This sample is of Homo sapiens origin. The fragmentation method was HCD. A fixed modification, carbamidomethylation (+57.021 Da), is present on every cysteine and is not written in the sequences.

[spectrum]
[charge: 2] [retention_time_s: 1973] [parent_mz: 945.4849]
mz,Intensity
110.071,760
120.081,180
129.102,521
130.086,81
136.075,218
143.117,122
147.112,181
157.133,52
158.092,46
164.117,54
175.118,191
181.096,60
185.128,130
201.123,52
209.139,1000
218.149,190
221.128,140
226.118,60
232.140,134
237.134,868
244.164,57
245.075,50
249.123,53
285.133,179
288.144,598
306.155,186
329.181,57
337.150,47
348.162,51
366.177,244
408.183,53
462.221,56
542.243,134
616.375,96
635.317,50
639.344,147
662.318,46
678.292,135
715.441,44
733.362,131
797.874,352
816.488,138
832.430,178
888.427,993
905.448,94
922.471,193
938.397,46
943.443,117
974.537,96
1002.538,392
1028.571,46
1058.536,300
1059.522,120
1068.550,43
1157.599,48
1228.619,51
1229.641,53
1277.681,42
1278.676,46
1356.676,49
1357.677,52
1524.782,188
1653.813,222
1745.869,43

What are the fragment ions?
147.112 y1 +K | 218.149 y2 +A | 462.221 y4 +DE | 678.292 y6 +SE | 888.427 y8 +PL | 1058.536 y10 +GI | 1157.599 y11 +V | 1228.619 y12 +A | 1356.676 y14 +GA | 1524.782 y16 +PA | 366.177 b3 +(+42.01)-HVS | 662.318 b7 | 733.362 b8 +A | 832.430 b9 +V | 1002.538 b11 +GI | 129.102 y1-H2O | 130.086 y1-NH3 | 201.123 y2-NH3 | 329.181 y3-H2O | 348.162 b3-H2O | 974.537 a11 | 226.118 PAG internal | 542.243 PLSED internal | 110.071 imm H | 1357.677 y14 isotope

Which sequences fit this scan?
* (+42.01)-HVSPAGAAVGIPLSEDEAK (confident)

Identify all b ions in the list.
b3, b7, b8, b9 and b11.

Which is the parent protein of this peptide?
Bifunctional purine biosynthesis protein ATIC (ATIC, P31939), residues 267 to 285.